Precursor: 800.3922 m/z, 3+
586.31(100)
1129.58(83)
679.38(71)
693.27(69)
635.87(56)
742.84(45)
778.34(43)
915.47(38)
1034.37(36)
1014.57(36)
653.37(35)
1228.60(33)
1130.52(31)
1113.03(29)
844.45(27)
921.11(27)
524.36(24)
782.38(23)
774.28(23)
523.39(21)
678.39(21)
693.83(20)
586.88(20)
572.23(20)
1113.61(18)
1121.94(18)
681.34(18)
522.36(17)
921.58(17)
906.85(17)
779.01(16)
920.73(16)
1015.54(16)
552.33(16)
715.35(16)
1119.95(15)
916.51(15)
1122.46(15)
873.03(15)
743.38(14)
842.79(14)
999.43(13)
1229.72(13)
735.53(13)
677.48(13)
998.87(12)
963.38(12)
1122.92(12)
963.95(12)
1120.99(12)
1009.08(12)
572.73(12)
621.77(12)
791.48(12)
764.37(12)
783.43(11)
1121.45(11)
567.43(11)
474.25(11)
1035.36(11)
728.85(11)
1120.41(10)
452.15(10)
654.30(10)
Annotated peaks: y(4)+ at 474.25, y(6)+ at 715.35, y(7)+ at 844.45, y(8)+ at 915.47, y(9)+ at 1014.57, y(10)+ at 1129.58, y(11)+ at 1228.60, b(6)+ at 1034.37, b(7)++ at 586.31, b(8)++ at 635.87, b(9)++ at 693.27, b(10)++ at 742.84, b(11)++ at 778.34, b(12)++ at 842.79, b(13)++ at 906.85, b(14)++ at 963.38, b(15)++ at 999.43, b(17)++ at 1113.03, y(8)+ isotope at 916.51, y(9)+ isotope at 1015.54, b(6)+ isotope at 1035.36, y(10)+ isotope at 1130.52, y(11)+ isotope at 1229.72
Peptide call: (tmtpro)-YYGGC(cam)EHVDVAEQIAIDR (99%)
Mods: a TMTpro tag on the N-terminus and carbamidomethylation on C5; Precursor mass error: -0.0 ppm; Explained intensity: 52%; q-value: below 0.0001; Observed mass: 2398.155 Da; Residues the ladder does not order: Y1-E6, I16-D17

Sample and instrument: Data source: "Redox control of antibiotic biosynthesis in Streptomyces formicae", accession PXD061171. The sample material stems from Streptomyces formicae. Experimental condition: material: whole-cell biomass; medium: SFM agar; time: 5 days growth. Peptides were produced with trypsin as the protease. Which instrument and fragmentation? Orbitrap Eclipse and CID. Fragment masses are of low resolution, good to about 0.5 m/z.